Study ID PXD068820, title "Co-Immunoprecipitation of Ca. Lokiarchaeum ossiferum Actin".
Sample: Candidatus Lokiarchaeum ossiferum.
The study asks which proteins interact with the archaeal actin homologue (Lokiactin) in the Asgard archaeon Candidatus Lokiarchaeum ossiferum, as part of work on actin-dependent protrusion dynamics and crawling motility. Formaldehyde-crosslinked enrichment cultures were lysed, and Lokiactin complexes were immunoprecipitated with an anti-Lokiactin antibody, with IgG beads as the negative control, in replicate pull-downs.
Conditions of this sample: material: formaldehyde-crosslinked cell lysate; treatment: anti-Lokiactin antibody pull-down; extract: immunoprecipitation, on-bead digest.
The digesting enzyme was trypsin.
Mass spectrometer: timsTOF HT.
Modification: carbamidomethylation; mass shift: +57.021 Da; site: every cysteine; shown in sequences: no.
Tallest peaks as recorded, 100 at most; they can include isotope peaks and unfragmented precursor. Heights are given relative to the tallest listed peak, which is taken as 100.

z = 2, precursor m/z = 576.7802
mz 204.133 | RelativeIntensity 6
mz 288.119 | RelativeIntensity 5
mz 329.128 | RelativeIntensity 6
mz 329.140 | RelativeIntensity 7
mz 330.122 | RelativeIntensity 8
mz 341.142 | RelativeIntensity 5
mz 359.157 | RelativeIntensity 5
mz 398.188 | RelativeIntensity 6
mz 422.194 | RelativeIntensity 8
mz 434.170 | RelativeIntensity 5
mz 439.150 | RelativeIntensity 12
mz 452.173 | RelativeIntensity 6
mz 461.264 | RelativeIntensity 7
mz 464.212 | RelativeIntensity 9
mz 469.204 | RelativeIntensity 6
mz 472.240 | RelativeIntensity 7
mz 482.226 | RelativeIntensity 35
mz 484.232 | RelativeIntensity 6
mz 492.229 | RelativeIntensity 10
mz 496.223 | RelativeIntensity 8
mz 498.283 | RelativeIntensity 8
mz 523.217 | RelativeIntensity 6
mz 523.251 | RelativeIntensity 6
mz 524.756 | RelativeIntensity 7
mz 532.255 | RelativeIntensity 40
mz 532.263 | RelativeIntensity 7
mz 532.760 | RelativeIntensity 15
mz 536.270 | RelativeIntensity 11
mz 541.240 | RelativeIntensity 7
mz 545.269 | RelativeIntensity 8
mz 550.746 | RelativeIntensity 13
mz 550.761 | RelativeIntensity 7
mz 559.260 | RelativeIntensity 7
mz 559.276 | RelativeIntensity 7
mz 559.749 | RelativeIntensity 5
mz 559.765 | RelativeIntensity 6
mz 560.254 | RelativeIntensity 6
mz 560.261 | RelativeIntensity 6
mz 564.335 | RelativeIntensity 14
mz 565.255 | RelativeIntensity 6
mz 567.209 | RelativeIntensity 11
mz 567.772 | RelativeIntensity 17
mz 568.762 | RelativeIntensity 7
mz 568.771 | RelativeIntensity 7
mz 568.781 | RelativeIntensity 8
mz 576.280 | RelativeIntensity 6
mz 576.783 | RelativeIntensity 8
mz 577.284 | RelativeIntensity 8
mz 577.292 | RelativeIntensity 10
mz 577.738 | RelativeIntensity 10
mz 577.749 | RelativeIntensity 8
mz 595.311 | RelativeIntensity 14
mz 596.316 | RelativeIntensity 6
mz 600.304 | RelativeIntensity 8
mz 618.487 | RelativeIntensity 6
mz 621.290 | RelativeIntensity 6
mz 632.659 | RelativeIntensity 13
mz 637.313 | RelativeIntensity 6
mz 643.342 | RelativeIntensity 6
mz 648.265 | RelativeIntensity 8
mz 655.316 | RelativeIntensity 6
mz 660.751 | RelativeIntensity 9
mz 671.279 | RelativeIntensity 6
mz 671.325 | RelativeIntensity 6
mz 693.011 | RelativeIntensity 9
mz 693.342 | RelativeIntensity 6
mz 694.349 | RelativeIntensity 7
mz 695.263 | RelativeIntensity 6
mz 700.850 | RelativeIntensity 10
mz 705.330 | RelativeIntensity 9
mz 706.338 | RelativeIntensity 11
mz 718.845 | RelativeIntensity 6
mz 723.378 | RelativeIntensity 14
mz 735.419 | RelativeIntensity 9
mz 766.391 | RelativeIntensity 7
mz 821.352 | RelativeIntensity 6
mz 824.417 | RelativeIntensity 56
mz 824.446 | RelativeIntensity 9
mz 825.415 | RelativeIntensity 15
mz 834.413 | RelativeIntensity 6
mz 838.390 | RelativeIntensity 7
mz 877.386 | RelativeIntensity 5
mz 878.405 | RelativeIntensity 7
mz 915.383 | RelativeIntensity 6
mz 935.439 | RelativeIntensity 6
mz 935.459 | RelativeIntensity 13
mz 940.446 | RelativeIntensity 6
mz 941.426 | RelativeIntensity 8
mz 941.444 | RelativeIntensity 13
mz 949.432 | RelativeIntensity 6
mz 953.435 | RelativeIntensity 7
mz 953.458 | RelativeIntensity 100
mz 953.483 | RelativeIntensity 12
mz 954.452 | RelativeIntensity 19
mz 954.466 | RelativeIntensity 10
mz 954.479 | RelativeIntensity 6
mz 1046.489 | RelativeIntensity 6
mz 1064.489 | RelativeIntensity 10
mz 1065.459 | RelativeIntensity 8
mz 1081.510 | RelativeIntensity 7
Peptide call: AQETQIYDGK, very strong
Mods: none | Calculated monoisotopic mass: 1151.5459 Da | Intensity explained: 43% | Backbone bonds with an ion: 8 of 9 | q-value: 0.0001 | Source protein: Carboxypeptidase regulatory-like domain-containing protein (NEF87_005053, A0ABY6HZG1) | Position in protein: 254-263 | Species: Candidatus Lokiarchaeum | Order not shown by the fragments: G9-K10
Peak labels: [(204.133, "y2"), (329.140, "b3"), (359.157, "QET internal"), (464.212, "y4-H2O"), (472.240, "ETQI internal"), (482.226, "y4"), (532.255, "y9-H2O²⁺"), (532.760, "y9-H2O²⁺ M+1"), (567.772, "p-H2O²⁺"), (576.783, "p²⁺"), (577.284, "p²⁺ M+1"), (595.311, "y5"), (596.316, "y5 M+1"), (643.342, "a6"), (671.325, "b6"), (706.338, "y6-NH3"), (723.378, "y6"), (824.417, "y7"), (825.415, "y7 M+1"), (834.413, "b7"), (935.439, "y8-H2O"), (949.432, "b8"), (953.458, "y8"), (954.466, "y8 M+1"), (1064.489, "y9-NH3"), (1081.510, "y9")]